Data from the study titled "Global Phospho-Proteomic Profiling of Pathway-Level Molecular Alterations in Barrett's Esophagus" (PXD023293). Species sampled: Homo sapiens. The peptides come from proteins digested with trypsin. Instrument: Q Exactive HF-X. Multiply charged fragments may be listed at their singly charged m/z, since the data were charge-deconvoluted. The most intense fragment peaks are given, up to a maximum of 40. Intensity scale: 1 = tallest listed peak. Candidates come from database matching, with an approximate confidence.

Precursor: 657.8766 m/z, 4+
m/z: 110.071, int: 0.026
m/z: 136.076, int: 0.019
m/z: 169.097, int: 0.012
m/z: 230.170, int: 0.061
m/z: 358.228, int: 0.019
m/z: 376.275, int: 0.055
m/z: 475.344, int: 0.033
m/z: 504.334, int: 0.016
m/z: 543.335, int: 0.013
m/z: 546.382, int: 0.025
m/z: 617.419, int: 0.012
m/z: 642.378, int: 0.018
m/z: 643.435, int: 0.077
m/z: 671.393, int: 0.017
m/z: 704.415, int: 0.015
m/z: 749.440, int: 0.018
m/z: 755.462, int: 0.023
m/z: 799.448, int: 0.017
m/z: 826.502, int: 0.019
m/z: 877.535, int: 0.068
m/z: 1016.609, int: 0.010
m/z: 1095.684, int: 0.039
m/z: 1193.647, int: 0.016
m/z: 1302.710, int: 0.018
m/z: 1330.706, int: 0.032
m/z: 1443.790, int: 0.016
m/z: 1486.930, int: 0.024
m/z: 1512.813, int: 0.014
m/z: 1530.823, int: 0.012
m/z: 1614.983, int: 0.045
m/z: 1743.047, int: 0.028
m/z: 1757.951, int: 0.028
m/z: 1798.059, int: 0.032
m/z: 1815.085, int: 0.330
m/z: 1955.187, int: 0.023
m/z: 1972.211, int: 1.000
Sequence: [+229.1629]-ELAQQIGSHHISLNIDPAVK[+229.1629]
Certainty: 0.99
Also possible: n/a
Precursor error: -1.1 ppm | Explained intensity: 21% | Source protein: Glutamine-dependent NAD(+) synthetase (NADSYN1, Q6IA69) | Protein's organism: Homo sapiens | Precursor neutral mass: 2627.477 Da | Residues the ladder does not order: E1-A3, I6-H9, L13-N14, I15-D16
Matched peaks: 110.071 -> Imm-H, 230.170 -> tag ion, 376.275 -> y1, 475.344 -> y2, 543.335 -> b3, 546.382 -> y3, 643.435 -> y4, 671.393 -> b4, 799.448 -> b5, 1193.647 -> b9, 1302.710 -> a10, 1330.706 -> b10, 1443.790 -> b11, 1512.813 -> b12-H2O, 1530.823 -> b12, 1757.951 -> b14